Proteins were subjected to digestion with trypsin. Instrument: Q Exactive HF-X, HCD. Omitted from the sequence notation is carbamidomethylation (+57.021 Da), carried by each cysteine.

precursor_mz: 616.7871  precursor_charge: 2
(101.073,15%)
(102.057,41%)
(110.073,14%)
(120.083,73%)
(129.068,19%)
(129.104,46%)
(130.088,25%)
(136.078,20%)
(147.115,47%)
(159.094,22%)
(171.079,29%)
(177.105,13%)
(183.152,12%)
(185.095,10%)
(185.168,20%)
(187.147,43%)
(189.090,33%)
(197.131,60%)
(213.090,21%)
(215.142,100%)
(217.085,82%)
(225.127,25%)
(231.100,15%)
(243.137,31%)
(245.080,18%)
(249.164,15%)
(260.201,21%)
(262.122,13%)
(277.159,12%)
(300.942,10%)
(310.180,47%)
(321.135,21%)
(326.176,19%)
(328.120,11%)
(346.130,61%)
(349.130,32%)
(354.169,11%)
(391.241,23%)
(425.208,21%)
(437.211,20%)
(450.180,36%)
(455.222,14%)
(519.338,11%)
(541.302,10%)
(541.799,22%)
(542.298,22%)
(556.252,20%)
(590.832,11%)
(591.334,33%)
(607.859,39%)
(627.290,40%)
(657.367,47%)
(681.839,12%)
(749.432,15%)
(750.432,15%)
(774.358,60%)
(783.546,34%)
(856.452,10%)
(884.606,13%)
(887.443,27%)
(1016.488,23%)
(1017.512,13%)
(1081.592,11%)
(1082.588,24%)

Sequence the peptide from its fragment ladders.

From precursor m/z 616.7871 and charge 2+, the neutral mass comes to 1231.560 Da.

y fragments, read from the C-terminus, starting with one water and one proton (19.018):
y1 147.115: +128.097 = K
y2 310.180: +163.065 = Y
y3 425.208: +115.028 = D
y4 556.252: +131.044 = M
y5 627.290: +71.038 = A
y6 774.358: +147.068 = F
y7 887.443: +113.085 = L/I
y8 1016.488: +129.045 = E
Remaining mass between the last y ion and MH+: 216.08 = a gap, perhaps D + T, or E + S

With a proton (1.007) as the starting point, the b ladder from the N-terminus reads:
b2 217.085: +216.078 = a gap, perhaps D + T, or E + S
b3 346.130: +129.045 = E

Combined: <216.078>ELFAMDYK. These steps give only the mass of each gap. L = Leu or Ile.

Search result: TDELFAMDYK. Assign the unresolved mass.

216.078: TD, 216.075 by calculation
Whole peptide: calculated 1231.543 Da, measured 1231.560.

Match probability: 0.99
Peaks accounted for: {"217.085": "b2", "120.083": "immonium F", "346.130": "b3", "774.358": "y6", "147.115": "y1", "310.180": "y2", "129.104": "y1-H2O", "102.057": "immonium E", "627.290": "y5", "189.090": "a2", "887.443": "y7", "130.088": "y1-NH3", "1016.488": "y8", "425.208": "y3", "136.078": "immonium Y", "556.252": "y4", "328.120": "b3-H2O"}